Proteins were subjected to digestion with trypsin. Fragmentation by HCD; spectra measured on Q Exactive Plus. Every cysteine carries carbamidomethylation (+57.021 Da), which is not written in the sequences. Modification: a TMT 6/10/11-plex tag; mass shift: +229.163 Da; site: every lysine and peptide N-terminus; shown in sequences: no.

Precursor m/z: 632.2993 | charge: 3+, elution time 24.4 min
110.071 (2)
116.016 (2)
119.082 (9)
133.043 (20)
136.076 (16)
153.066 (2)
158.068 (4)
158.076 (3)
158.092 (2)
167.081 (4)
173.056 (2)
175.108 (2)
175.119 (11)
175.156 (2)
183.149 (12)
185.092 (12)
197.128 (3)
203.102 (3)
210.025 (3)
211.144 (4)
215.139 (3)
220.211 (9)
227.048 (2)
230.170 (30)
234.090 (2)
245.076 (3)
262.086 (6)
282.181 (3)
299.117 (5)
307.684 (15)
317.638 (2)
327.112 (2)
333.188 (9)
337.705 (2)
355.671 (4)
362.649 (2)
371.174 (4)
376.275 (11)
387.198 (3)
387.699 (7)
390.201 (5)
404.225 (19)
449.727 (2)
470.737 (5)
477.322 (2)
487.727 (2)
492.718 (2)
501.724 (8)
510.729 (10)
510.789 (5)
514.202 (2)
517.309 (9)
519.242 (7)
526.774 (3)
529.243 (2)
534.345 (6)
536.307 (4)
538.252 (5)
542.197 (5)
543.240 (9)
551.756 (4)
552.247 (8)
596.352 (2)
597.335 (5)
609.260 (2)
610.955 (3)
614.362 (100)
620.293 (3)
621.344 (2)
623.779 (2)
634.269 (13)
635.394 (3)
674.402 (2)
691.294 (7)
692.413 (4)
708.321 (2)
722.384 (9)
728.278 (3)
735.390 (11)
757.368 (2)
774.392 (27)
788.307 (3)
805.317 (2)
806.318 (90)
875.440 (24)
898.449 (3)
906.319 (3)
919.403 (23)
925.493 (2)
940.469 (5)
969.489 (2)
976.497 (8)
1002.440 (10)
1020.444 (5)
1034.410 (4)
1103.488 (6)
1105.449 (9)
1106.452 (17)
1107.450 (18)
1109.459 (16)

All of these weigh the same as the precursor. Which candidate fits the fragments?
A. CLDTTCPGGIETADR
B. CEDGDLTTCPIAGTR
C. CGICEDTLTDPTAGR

Choice B, CEDGDLTTCPIAGTR. Count the b and y ions that match: 3 for A, 16 for B and 3 for C.

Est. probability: 0.99
Assignments:
| m/z | ion |
|---|---|
| 133.043 | imm(C(cam)) |
| 158.092 | y1-NH3 |
| 173.056 | internal-DG |
| 175.108 | internal-TT-CO |
| 175.119 | y1 |
| 183.149 | internal-PI-CO |
| 185.092 | internal-TT-H2O |
| 197.128 | internal-LT-H2O |
| 203.102 | internal-TT |
| 211.144 | internal-PI |
| 215.139 | internal-LT |
| 230.170 | cleaved tag |
| 234.090 | internal-TC-CO |
| 245.076 | internal-ED |
| 262.086 | internal-TC |
| 282.181 | internal-PIA |
| 307.684 | y6^2 |
| 333.188 | y3 |
| 371.174 | internal-CPI |
| 387.198 | y4-NH3 |
| 387.699 | y7^2 |
| 390.201 | b1 |
| 404.225 | y4 |
| 517.309 | y5 |
| 519.242 | b2 |
| 596.352 | y6-H2O |
| 597.335 | y6-NH3 |
| 614.362 | y6 |
| 634.269 | b3 |
| 691.294 | b4 |
| 757.368 | y7-NH3 |
| 774.392 | y7 |
| 788.307 | b5-H2O |
| 806.318 | b5 |
| 875.440 | y8 |
| 919.403 | b6 |
| 1002.440 | b7-H2O |
| 1020.444 | b7 |
| 1103.488 | b8-H2O |